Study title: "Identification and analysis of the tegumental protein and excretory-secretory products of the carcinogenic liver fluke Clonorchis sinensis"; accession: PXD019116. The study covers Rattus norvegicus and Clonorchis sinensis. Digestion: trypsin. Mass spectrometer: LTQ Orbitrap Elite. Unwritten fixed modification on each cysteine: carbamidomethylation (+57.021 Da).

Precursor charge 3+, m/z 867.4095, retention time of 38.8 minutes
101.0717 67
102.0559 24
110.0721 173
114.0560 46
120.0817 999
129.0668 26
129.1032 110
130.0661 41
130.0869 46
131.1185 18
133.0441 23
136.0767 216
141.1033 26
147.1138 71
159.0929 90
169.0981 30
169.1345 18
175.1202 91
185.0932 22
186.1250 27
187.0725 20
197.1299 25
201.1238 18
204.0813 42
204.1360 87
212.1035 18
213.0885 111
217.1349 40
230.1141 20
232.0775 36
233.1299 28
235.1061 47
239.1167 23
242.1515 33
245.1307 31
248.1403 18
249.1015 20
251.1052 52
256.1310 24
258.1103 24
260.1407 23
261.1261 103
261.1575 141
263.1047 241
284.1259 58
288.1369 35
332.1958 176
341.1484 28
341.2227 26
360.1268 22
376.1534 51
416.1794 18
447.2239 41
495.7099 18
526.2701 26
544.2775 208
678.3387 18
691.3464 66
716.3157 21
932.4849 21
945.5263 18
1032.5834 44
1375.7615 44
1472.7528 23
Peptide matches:
  [Acetyl]-AFDYGEEHGPHTWVLQFPDAGGK [very high]
Chemical formula: C120H162N30O36
Theoretical neutral mass: 2599.1768 Da
Matched intensity: 81%
Bond coverage: 11 of 22
Protein's organism: Clonorchis sinensis
Observed mass: 2599.207 Da
Order not fixed by the main ion series: Y4-V14, L15-Q16
What each peak is:
y1 147.1138
y2 204.1360
y3 261.1575
y4 332.1958
y5 447.2239
y6 544.2775
y7 691.3464
y9 932.4849
b1 114.0560
b2 261.1261
b3 376.1534
y1-H2O 129.1032
y1-NH3 130.0869
y2-H2O 186.1250
y6-H2O 526.2701
a2 233.1299
internal AG 129.0668
internal PD-CO 185.0932
internal GE 187.0725
internal PD 213.0885
internal FP-CO 217.1349
internal HT 239.1167
internal LQ 242.1515
internal FP 245.1307
internal TW-CO 260.1407
internal FD 263.1047
internal PDA 284.1259
internal TW 288.1369
internal PDAG 341.1484
internal VLQ 341.2227
imm. Q 101.0717
imm. E 102.0559
imm. H 110.0721
imm. F 120.0817
imm. Y 136.0767
imm. W 159.0929